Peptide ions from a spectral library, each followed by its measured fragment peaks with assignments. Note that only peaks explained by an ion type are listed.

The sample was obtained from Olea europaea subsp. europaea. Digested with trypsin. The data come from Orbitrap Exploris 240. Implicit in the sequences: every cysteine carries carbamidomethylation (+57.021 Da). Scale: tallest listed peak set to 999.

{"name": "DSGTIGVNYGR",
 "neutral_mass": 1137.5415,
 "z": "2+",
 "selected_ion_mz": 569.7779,
 "mz": [131.082, 136.075, 141.066, 158.093, 159.076, 175.071, 175.118, 185.055, 187.144, 203.066, 215.116, 215.140, 228.099, 232.140, 242.077, 246.109, 250.119, 260.088, 271.139, 278.114, 333.141, 343.124, 361.135, 378.178, 389.713, 395.203, 456.208, 459.744, 492.222, 509.246, 608.315, 648.313, 665.336, 761.395, 778.420, 861.463, 879.467, 918.486, 936.490],
 "h": [37, 13, 13, 15, 35, 111, 47, 90, 86, 125, 23, 26, 26, 49, 132, 20, 15, 51, 45, 20, 41, 241, 119, 31, 16, 43, 30, 34, 31, 165, 126, 29, 999, 14, 406, 12, 79, 23, 106],
 "label": ["GT-CO internal", "immonium Y", "GT-H2O internal", "y1-NH3", "GT internal", "a2", "y1", "b2-H2O", "TI-CO internal", "b2", "y2-NH3", "TI internal", "SGT-H2O internal", "y2", "b3-H2O", "SGT internal", "NY-CO internal", "b3", "GVN internal", "NY internal", "a4", "b4-H2O", "b4", "y3-NH3", "y7²⁺", "y3", "b5-H2O", "y9-H2O²⁺", "y4-NH3", "y4", "y5", "y6-NH3", "y6", "y7-NH3", "y7", "y8-H2O", "y8", "y9-H2O", "y9"]}
Est. probability: 0.99

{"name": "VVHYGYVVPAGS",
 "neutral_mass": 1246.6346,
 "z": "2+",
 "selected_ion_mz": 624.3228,
 "mz": [136.075, 145.061, 163.071, 216.097, 226.118, 234.108, 313.148, 331.161, 336.202, 400.197, 499.263, 556.290, 719.350, 790.420, 818.420, 917.493],
 "h": [114, 121, 81, 176, 334, 94, 96, 999, 285, 86, 174, 219, 607, 97, 758, 370],
 "label": ["immonium Y", "y2-H2O", "y2", "y3-H2O", "PAG internal", "y3", "y4-H2O", "y4", "b3", "VHY internal", "b4", "b5", "b6", "a7", "b7", "b8"]}
Est. probability: 0.99